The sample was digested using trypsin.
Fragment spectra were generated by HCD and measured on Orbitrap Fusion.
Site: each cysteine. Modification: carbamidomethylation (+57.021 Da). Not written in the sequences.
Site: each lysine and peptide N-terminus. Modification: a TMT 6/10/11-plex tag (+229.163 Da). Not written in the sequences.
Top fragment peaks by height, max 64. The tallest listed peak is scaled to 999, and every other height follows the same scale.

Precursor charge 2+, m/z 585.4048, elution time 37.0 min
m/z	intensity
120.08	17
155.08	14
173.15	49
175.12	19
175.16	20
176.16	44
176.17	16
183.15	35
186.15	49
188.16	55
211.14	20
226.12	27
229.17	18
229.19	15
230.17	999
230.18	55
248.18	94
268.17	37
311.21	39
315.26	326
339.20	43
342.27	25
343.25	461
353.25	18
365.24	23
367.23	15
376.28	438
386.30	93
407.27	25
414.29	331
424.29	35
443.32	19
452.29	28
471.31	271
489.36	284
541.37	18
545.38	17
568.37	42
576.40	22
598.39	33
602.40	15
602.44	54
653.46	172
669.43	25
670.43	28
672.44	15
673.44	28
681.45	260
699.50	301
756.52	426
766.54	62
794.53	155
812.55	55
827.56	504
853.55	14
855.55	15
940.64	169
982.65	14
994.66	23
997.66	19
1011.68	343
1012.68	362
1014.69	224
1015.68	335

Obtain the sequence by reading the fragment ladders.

Precursor neutral mass is 1168.795 Da (m/z 585.4048, charge state 2+).

y ladder from the C-terminus, baseline water + proton = 19.018:
y1 376.28: +357.26 = K(+229.16)
y2 489.36: +113.08 = L/I
y3 602.44: +113.08 = L/I
y4 699.50: +97.06 = P
y5 756.52: +57.02 = G
y6 827.56: +71.04 = A
Spacing between the final y ion and MH+: 342.24 = L/I with the terminal +229.16

Reading the b ions from the N-terminus, with a proton (1.007) as the start:
b1 343.25: +342.24 = L/I with the terminal +229.16
b2 414.29: +71.04 = A
b3 471.31: +57.02 = G
b4 568.37: +97.06 = P
b5 681.45: +113.08 = L/I
b6 794.53: +113.08 = L/I
From the last b ion to the whole peptide (MH+ - H2O): 357.26 = K(+229.16)

The matched peptide is LAGPLLK, calculated mass 1168.795 Da. Caveat: nothing in these steps tells L from I.

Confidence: 99%
Fragment ions: 376.28 [y1], 489.36 [y2], 602.44 [y3], 699.50 [y4], 756.52 [y5], 827.56 [y6], 343.25 [b1], 414.29 [b2], 471.31 [b3], 568.37 [b4], 681.45 [b5], 794.53 [b6], 315.26 [a1], 386.30 [a2], 443.32 [a3], 653.46 [a5], 766.54 [a6], 576.40 [prec-H2O^2], 155.08 [internal GP], 183.15 [internal PL-CO], 211.14 [internal PL], 226.12 [internal AGP], 268.17 [internal GPL], 339.20 [internal AGPL], 230.17 [whole tag]